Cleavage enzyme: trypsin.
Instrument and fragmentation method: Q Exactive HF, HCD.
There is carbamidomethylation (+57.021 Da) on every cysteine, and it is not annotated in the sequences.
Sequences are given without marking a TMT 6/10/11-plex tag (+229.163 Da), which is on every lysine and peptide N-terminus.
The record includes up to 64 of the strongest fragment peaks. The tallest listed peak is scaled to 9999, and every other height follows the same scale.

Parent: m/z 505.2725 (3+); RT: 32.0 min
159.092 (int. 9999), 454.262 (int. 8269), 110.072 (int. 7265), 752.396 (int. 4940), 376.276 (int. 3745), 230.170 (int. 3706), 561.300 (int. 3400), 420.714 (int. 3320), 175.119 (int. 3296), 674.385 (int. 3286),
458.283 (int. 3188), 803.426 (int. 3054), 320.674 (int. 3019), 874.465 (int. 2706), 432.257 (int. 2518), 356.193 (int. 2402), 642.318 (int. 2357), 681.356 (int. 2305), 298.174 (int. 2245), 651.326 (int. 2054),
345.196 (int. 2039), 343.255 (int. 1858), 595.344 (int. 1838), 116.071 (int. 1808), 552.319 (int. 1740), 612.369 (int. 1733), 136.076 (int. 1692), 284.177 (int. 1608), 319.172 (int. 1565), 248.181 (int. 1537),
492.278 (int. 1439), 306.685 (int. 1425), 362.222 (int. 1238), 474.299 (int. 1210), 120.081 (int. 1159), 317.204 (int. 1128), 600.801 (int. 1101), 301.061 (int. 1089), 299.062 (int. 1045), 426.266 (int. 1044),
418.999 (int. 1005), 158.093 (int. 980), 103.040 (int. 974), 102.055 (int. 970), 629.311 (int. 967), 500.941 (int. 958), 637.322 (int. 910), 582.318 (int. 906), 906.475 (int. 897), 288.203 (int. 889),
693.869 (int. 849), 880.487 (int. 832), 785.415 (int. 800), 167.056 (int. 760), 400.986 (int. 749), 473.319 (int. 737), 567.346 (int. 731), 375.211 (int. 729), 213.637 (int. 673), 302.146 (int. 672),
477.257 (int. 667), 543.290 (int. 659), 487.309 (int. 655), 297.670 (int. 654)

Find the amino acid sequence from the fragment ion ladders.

The uncharged mass of the precursor at m/z 505.2725 (3+) is 1512.796 Da.

y series | from C-terminus | start H2O + H+ (19.018):
y1 175.119: +156.101 = R
y3 319.172: +144.053 = a gap that may be G + S (this step gives no order)
y4 432.257: +113.085 = L/I
y5 561.300: +129.043 = E
y6 674.385: +113.085 = L/I
y7 803.426: +129.041 = E
y8 874.465: +71.039 = A
Final y -> MH+: 639.34 = a gap, not read here

b ions in order from the N-terminus, measured from a proton (1.007):
b1 317.204: +316.197 = S with the terminal +229.16
b2 454.262: +137.058 = H

Between the cleavages of b 454.262 and y 874.465, by the precursor mass: 186.08 = W

Putting the steps together: SHWAELEL(144.053 Da)R. This is not a full sequence. Mass does not tell L from I, so L stands for either.

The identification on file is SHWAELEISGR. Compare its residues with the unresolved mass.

The gap of 144.053 is SG, calculated 144.053.
Its calculated mass is 1512.789 Da, and the precursor gives 1512.796.

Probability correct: 0.99
Peak annotations: 102.055 = imm E, 110.072 = imm H, 158.093 = y1-17, 159.092 = imm W, 175.119 = y1, 230.170 = cleaved tag, 302.146 = y3-17, 317.204 = b1, 319.172 = y3, 320.674 = b3^2, 356.193 = b4^2, 420.714 = b5^2, 426.266 = a2, 432.257 = y4, 454.262 = b2, 477.257 = b6^2, 543.290 = y5-18, 561.300 = y5, 674.385 = y6, 785.415 = y7-18, 803.426 = y7, 874.465 = y8